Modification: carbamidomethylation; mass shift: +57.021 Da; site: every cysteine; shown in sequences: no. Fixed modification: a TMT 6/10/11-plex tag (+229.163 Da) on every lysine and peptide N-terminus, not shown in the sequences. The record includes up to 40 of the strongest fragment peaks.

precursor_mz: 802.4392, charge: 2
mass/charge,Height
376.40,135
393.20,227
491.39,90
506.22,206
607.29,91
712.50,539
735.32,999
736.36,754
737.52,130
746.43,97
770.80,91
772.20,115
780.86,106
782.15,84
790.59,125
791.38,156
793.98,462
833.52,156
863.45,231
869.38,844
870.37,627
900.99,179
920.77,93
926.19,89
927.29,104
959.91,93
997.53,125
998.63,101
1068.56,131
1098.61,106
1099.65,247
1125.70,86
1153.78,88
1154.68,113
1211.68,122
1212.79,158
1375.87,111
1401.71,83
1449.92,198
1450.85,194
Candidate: YLTFDGLNYLR
Est. probability: 99%
Alternatives: n/a
Molecular formula: C73[13C]4H115N16[15N]O20 | Share of listed intensity explained: 33% | Cleavages seen: 4 of 10 | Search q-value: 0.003 | Protein's organism: Paratrimastix pyriformis | Termini: one end was not made by the enzyme
What each peak is: 735.32 = y(6) | 997.53 = y(8) | 1098.61 = y(9) | 1211.68 = y(10) | 393.20 = b(1) | 506.22 = b(2) | 607.29 = b(3) | 869.38 = b(5) | 1401.71 = a(10) | 998.63 = y(8) isotope

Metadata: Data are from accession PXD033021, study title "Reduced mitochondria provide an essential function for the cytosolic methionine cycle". The sample analysed here came from Paratrimastix pyriformis. Recorded for this sample: material: cells; tmt channels: differential centrifugation subcellular fractions (LOPIT). The protease used was trypsin. The measurements used Orbitrap Fusion as the mass spectrometer and CID for fragmentation. MS2 resolution: low (0.5 m/z tolerance).